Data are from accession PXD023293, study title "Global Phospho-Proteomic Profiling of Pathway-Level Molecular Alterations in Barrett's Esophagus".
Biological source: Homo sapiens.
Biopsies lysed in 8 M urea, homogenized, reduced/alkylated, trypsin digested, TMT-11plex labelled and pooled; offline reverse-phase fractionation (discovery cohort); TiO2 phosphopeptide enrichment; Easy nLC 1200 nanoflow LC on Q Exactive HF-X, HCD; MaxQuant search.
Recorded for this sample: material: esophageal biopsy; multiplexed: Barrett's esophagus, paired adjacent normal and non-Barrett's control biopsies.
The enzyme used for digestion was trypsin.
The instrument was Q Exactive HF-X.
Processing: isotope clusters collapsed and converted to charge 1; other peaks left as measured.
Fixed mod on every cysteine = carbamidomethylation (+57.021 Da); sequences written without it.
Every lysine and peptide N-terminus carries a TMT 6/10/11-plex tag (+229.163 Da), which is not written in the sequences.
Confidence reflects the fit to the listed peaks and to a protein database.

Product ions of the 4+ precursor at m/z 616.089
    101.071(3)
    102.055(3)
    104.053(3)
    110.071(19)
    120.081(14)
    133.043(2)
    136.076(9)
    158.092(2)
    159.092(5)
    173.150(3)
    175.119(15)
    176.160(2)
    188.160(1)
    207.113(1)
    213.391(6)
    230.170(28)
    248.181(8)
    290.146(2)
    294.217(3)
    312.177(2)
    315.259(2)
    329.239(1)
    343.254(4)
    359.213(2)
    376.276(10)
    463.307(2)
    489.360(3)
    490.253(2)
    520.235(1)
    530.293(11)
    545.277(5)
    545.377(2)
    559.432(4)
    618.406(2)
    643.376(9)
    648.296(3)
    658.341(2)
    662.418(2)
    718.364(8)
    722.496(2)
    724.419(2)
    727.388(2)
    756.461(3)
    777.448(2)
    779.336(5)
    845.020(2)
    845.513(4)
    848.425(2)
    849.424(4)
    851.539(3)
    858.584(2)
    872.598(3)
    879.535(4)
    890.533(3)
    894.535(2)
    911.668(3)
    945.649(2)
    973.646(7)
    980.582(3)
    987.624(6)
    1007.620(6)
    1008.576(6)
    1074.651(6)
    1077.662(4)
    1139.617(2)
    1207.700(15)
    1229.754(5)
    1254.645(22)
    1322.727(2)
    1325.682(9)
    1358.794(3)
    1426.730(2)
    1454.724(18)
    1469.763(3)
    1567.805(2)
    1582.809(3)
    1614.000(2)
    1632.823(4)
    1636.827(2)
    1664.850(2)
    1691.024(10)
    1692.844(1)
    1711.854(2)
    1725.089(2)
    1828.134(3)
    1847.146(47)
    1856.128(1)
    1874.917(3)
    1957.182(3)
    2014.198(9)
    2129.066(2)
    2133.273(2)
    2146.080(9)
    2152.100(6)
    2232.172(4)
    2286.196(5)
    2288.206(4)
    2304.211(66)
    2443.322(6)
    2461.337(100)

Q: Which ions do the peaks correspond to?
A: y1+ +R (175.119) | y5+ (894.535) | y6+ +I (1007.620) | y8+ +AE (1207.700) | y9+ +N(deam) (1322.727) | y10++ +M (727.388) | y11+ +E (1582.809) | y12+ +E (1711.854) | y13+ +Y (1874.917) | b1++ +K (294.217) | b3+ +YE (879.535) | b4+ +E (1008.576) | b5+ +M (1139.617) | b6+ +N(deam) (1254.645) | b7+ +A (1325.682) | b8+ +E (1454.724) | b9+ +I (1567.805) | y1-NH3+ (158.092) | y3-NH3+ (662.418) | b10-H2O+ (1636.827) | a1+ (559.432) | a2+ (722.496) | a3+ (851.539) | a4+ (980.582) | a8+ (1426.730) | parent+ (2461.337) | imm Q (101.071) | imm E (102.055) | imm M (104.053) | imm F (120.081) | imm Y (136.076) | tag ion (230.170)

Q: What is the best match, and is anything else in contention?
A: KYEEMN(deam)AEISQFKR - 99%

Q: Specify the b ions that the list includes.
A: b1, b3, b4, b5, b6, b7, b8 and b9.